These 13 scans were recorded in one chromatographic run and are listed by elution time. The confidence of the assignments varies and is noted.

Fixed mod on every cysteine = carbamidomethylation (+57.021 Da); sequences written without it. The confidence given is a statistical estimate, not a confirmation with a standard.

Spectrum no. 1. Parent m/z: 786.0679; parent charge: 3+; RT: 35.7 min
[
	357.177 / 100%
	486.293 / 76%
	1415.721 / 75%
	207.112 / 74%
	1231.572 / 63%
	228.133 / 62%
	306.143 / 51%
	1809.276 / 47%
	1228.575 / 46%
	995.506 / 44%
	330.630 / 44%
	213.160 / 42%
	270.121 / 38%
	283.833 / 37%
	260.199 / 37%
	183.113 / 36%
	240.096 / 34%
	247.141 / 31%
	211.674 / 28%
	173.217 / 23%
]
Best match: LNELNQEVLAVDQDENRVEK picked at isotope +1 (possible, 60%)
Observed mass: 2355.182 Da (M+1 peak)
Assigned peaks:
mz,ion
228.133,b2
357.177,b3
1231.572,y10
1415.721,y12

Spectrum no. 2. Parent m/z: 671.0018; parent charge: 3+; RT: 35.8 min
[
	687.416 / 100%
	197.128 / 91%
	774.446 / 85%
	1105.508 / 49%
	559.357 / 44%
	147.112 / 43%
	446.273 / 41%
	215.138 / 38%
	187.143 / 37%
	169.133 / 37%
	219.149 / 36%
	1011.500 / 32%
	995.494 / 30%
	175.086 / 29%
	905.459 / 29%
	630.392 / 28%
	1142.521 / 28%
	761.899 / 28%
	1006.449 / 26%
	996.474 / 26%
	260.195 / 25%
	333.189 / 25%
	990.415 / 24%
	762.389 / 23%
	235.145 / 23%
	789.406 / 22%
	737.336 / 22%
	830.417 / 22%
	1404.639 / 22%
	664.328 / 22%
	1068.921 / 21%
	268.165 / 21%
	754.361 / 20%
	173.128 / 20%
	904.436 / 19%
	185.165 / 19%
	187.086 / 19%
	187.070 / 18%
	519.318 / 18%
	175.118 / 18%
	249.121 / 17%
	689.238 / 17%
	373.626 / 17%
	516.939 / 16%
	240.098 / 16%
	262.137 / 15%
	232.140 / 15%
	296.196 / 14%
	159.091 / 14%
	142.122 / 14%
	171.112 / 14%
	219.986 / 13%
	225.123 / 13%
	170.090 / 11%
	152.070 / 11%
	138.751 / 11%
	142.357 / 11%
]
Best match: FWSRPTESNMSGAILTGR picked at isotope +1 (confident, 99%)
Modifications: none
Intensity explained: 29%
Cleavages seen: 10 of 17
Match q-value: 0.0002
Taxon: Pseudoramibacter alactolyticus
Observed mass: 2009.984 Da (M+1 peak)
Assigned peaks:
mz,ion
159.091,immonium W
175.118,y1
232.140,y2
333.189,y3
446.273,y4
559.357,y5
630.392,y6
687.416,y7
774.446,y8
904.436,b7
1105.508,b9

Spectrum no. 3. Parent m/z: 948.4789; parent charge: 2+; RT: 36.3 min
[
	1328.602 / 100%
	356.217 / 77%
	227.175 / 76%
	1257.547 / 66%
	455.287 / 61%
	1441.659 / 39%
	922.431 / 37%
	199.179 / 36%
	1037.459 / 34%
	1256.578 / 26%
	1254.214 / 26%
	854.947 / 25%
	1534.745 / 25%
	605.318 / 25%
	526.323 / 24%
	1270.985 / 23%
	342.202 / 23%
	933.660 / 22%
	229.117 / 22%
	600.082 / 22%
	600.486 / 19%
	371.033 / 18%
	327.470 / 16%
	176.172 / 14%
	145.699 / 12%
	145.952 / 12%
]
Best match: LIEVIAGYN[+0.9840]TTDETVEK (confident, 99%)
Modifications: deamidation on N9
Intensity explained: 68%
Cleavages seen: 8 of 16
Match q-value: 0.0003
Taxon: Pseudoramibacter alactolyticus
Observed mass: 1894.943 Da
Assigned peaks:
mz,ion
199.179,a2
227.175,b2
229.117,int EV
342.202,int IEV
356.217,b3
455.287,b4
605.318,y5
922.431,y8
1037.459,y9
1257.547,y11
1328.602,y12
1441.659,y13

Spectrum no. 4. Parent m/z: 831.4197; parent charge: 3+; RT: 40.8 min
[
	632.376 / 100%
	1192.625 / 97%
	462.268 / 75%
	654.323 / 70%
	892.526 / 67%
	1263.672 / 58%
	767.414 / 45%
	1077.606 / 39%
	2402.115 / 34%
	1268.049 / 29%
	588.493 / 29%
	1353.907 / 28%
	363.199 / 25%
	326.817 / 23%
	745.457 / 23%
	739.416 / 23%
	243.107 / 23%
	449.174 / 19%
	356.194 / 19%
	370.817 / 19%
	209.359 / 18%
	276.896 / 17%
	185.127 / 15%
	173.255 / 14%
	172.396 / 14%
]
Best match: TGHSTVAITSDGTAN[+0.9840]GQFLGIVTSR picked at isotope +1 (probable, 90%)
Modifications: deamidation on N15
Intensity explained: 62%
Cleavages seen: 9 of 24
Taxon: Pseudoramibacter alactolyticus
Observed mass: 2491.237 Da (M+1 peak)
Assigned peaks:
mz,ion
185.127,int AI
363.199,y3
462.268,y4
632.376,y6
654.323,b7
745.457,y7
892.526,y8
1077.606,y10
1192.625,y11
1263.672,y12

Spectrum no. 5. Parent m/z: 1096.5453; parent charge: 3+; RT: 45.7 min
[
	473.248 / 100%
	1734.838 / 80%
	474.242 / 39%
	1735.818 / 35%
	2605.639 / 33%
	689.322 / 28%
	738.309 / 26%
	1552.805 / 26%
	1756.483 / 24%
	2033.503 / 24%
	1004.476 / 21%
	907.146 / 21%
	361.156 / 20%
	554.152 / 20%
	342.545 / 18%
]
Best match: M[+15.9949]AAAIGADTKPIEPAVPYTAADLQWTDPNSR picked at isotope +1 (possible, 60%)
Observed mass: 3286.614 Da (M+1 peak)
Assigned peaks:
mz,ion
361.156,b4
473.248,y4
474.242,b5
689.322,y6
1552.805,b16
1734.838,y15

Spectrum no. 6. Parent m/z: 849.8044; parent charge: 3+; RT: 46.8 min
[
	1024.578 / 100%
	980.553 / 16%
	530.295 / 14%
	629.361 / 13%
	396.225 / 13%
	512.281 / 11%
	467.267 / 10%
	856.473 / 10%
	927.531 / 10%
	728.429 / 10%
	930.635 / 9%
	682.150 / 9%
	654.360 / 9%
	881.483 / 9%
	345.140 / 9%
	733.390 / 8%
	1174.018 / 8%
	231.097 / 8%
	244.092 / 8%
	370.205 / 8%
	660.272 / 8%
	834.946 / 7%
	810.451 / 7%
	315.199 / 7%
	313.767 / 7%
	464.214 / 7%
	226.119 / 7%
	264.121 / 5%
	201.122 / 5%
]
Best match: VGANAVVAAGAVVTENVPAGAVVAGSPAK picked at isotope +1 (probable, 90%)
Modifications: none
Intensity explained: 73%
Cleavages seen: 11 of 28
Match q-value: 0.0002
Taxon: Pseudoramibacter alactolyticus
Observed mass: 2546.391 Da (M+1 peak)
Assigned peaks:
mz,ion
201.122,y2-NH3
226.119,int PAG
231.097,int TE
244.092,int EN
315.199,y3
345.140,int TEN
396.225,int PAGAV
512.281,b6
530.295,y6
629.361,y7
728.429,y8
810.451,b10
856.473,y10
881.483,b11
927.531,y11
980.553,b12
1024.578,y12

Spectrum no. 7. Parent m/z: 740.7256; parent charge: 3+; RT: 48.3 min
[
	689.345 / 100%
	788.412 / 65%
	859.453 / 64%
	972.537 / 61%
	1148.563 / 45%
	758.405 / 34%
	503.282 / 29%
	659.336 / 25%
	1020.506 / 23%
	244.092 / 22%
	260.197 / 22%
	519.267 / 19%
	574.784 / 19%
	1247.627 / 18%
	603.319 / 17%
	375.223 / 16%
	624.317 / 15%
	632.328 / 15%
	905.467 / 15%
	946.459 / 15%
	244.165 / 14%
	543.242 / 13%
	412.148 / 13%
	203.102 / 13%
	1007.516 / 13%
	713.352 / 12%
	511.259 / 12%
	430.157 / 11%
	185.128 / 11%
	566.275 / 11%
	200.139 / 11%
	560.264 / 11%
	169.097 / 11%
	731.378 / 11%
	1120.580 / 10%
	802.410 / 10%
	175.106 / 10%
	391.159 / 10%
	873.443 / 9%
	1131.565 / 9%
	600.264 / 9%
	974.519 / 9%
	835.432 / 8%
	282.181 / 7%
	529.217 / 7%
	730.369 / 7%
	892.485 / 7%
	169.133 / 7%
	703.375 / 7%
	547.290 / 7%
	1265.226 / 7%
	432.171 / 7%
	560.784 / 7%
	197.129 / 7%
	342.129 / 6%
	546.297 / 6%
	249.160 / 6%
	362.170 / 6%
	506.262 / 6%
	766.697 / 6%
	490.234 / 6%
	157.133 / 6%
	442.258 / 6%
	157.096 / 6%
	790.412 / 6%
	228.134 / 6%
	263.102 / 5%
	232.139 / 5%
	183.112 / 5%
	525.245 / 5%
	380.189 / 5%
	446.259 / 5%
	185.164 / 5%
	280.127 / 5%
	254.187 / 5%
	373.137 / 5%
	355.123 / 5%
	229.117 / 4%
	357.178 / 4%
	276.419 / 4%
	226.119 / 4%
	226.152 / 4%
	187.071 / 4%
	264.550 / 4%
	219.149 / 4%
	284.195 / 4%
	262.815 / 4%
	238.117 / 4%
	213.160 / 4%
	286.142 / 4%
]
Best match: TTNDKVVFDQVLAVGEGADLK picked at isotope +1 (confident, 99%)
Modifications: none
Intensity explained: 66%
Cleavages seen: 17 of 20
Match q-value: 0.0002
Taxon: Pseudoramibacter alactolyticus
Observed mass: 2219.155 Da (M+1 peak)
Assigned peaks:
mz,ion
157.096,int VG
157.133,int LA-CO
175.106,a2
185.128,int LA
185.164,int VL-CO
187.071,int GE
200.139,int QV-CO
203.102,b2
213.160,int VL
228.134,int QV
229.117,int DL
244.092,int DQ
260.197,y2
263.102,int FD
284.195,int VLA
286.142,int VGE
357.178,int AVGE
362.170,int VFD
373.137,int EGAD
375.223,y3
391.159,int FDQ
432.171,b4
446.259,y4
503.282,y5
543.242,b5-NH3
560.264,b5
566.275,b10-NH3++
574.784,b10++
624.317,b11++
632.328,y6
659.336,b6
689.345,y7
731.378,y14++
758.405,b7
788.412,y8
859.453,y9
905.467,b8
972.537,y10
1020.506,b9
1148.563,b10
1247.627,b11

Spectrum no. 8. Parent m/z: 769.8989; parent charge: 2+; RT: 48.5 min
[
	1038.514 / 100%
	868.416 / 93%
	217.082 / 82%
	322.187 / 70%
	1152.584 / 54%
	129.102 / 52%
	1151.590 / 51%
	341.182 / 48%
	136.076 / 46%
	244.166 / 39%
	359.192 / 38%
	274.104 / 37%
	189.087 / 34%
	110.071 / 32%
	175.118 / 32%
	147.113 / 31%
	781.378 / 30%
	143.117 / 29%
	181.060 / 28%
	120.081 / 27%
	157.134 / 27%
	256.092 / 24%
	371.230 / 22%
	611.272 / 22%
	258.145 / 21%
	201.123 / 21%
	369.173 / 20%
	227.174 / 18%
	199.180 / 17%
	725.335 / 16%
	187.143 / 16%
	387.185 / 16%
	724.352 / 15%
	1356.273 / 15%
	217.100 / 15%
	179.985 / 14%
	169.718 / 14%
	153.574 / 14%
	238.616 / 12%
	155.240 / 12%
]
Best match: ESGILGISGISSDFR picked at isotope +1 (confident, 99%)
Modifications: none
Intensity explained: 65%
Cleavages seen: 10 of 14
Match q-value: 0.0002
Taxon: Pseudoramibacter alactolyticus
Observed mass: 1537.783 Da (M+1 peak)
Assigned peaks:
mz,ion
120.081,immonium F
175.118,y1
189.087,a2
199.180,int IL-CO
201.123,int IS
217.082,b2
227.174,int IL
256.092,b3-H2O
258.145,int SGI
274.104,b3
322.187,y2
359.192,a4
369.173,b4-H2O
371.230,int SGIL
387.185,b4
611.272,y5
724.352,y6
781.378,y7
868.416,y8
1038.514,y10
1151.590,y11
1152.584,y11 isotope

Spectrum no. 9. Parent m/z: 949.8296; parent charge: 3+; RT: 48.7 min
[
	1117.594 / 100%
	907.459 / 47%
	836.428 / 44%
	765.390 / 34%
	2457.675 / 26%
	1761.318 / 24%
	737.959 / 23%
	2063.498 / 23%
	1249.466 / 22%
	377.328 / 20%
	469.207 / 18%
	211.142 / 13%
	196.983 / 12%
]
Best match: VDGGTGVILSAHTSLGTYPIAAFGSQAQK picked at isotope +1 (possible, 60%)
Observed mass: 2846.467 Da (M+1 peak)
Assigned peaks:
mz,ion
211.142,int PI
469.207,b6-H2O
765.390,y7
836.428,y8
907.459,y9
1117.594,y11

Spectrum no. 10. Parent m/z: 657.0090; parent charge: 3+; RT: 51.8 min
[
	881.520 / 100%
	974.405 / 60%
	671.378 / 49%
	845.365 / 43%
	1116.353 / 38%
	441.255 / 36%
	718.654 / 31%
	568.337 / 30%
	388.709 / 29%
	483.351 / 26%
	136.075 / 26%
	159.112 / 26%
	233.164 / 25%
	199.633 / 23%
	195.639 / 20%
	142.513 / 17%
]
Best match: KSDVN[+0.9840]GENELPIYTFLK picked at isotope +1 (possible, 45%); KSDVNGEN[+0.9840]ELPIYTFLK picked at isotope +1 (unlikely, 25%)
Observed mass: 1968.005 Da (M+1 peak)
Assigned peaks (first sequence):
mz,ion
136.075,immonium Y
441.255,y7++
671.378,y5
845.365,b8
881.520,y7
974.405,b9

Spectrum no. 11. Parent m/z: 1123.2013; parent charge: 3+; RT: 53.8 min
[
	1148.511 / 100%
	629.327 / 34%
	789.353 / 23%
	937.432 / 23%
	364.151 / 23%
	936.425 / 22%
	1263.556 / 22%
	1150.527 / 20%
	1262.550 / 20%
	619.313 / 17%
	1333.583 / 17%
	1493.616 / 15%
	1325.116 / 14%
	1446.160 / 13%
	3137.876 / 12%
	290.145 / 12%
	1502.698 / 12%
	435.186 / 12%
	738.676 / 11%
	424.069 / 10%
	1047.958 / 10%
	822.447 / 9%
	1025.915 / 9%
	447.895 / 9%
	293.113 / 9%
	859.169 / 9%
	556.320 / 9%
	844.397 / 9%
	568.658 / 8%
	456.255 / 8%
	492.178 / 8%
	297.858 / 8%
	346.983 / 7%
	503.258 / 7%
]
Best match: LAYEAAVGGVDIIKDDELCANPDFCPLEDR picked at isotope +2 (probable, 90%)
Modifications: only the fixed ones
Intensity explained: 63%
Cleavages seen: 9 of 29
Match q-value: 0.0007
Taxon: Pseudoramibacter alactolyticus
Observed mass: 3366.582 Da (M+2 peak)
Assigned peaks:
mz,ion
290.145,y2
293.113,int YE
364.151,int AYE
435.186,int AYEA
619.313,b6
629.327,y5
789.353,y6
936.425,y7
937.432,y7 isotope
1148.511,y9
1262.550,y10
1263.556,y10 isotope
1333.583,y11
1493.616,y12

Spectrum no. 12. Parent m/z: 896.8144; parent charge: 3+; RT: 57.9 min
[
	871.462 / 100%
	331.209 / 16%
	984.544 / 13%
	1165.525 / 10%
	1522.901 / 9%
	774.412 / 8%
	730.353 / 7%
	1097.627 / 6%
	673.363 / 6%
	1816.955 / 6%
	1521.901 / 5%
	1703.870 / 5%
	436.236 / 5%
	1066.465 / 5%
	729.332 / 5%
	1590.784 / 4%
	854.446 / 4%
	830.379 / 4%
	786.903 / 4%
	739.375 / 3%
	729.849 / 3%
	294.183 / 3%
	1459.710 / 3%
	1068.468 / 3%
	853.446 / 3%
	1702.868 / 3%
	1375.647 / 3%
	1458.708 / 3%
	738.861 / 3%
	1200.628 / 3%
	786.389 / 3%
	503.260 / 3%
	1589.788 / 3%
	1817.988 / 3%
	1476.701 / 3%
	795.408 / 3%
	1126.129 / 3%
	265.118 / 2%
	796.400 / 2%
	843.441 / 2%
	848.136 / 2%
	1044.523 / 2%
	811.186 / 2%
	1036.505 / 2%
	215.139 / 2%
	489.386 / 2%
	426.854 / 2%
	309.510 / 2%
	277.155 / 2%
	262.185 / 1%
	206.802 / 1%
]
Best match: TAYTSGGQYHVPLTLLIPTGLGDGVR picked at isotope +2 (probable, 90%)
Modifications: none
Intensity explained: 83%
Cleavages seen: 11 of 25
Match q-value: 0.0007
Taxon: Pseudoramibacter alactolyticus
Observed mass: 2687.421 Da (M+2 peak)
Assigned peaks:
mz,ion
215.139,int LT
265.118,int YT
331.209,y3
436.236,y9++
503.260,y5
673.363,y7
729.849,b14-H2O++
730.353,b14-NH3++
738.861,b14++
774.412,y8
786.389,b15-H2O++
786.903,b15-NH3++
795.408,b15++
843.441,b16-NH3++
853.446,y9-H2O
854.446,y9-NH3
871.462,y9
984.544,y10
1066.465,b10
1097.627,y11
1165.525,b11
1375.647,b13
1458.708,b14-H2O
1459.710,b14-NH3
1476.701,b14
1521.901,y15
1522.901,y15 isotope
1589.788,b15
1590.784,b15 isotope
1702.868,b16
1703.870,b16 isotope

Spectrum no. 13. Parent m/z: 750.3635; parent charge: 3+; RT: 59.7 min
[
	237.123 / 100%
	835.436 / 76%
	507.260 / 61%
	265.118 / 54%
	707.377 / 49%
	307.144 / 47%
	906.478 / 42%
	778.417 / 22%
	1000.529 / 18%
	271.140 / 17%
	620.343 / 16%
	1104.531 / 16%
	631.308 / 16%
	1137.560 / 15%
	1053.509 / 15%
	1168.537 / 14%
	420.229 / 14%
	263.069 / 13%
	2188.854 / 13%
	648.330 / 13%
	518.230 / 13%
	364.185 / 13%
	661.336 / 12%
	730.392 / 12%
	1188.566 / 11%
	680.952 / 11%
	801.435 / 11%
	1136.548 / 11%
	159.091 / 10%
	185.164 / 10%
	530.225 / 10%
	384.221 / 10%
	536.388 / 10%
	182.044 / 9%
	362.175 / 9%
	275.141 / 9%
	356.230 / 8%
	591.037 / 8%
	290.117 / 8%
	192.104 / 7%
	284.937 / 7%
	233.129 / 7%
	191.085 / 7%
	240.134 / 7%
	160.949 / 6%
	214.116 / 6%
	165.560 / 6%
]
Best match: TYVGNIMTSLDM[+15.9949]AGASISLCK picked at isotope +1 (confident, 99%)
Modifications: oxidation on M12
Intensity explained: 71%
Cleavages seen: 13 of 20
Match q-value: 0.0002
Taxon: Pseudoramibacter alactolyticus
Observed mass: 2248.069 Da (M+1 peak)
Assigned peaks:
mz,ion
237.123,a2
263.069,int DM[+15.9949]
265.118,b2
271.140,int VGN
290.117,y2-NH3
307.144,y2
364.185,b3
420.229,y3
507.260,y4
518.230,b5-NH3
620.343,y5
631.308,b6-NH3
648.330,b6
707.377,y6
778.417,y7
835.436,y8
906.478,y9
1053.509,y10
1104.531,y11-CH4SO
1168.537,y11

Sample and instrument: The study's record names Anaerostipes caccae and Pseudoramibacter alactolyticus. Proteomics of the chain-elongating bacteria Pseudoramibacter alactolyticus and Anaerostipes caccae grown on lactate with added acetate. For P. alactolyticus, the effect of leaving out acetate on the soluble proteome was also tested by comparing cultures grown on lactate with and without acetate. Mid-exponential cell pellets lysed by bead beating in deoxycholate/B-PER, TCA precipitation, reduction/alkylation, trypsin digestion, C18 tip cleanup; label-free nanoLC-MS/MS on Q Exactive, C18, positive mode, Top10 DDA. The sample: material: cells; time: mid-exponential phase. Digested with trypsin. MS/MS on Q Exactive, fragmentation by HCD.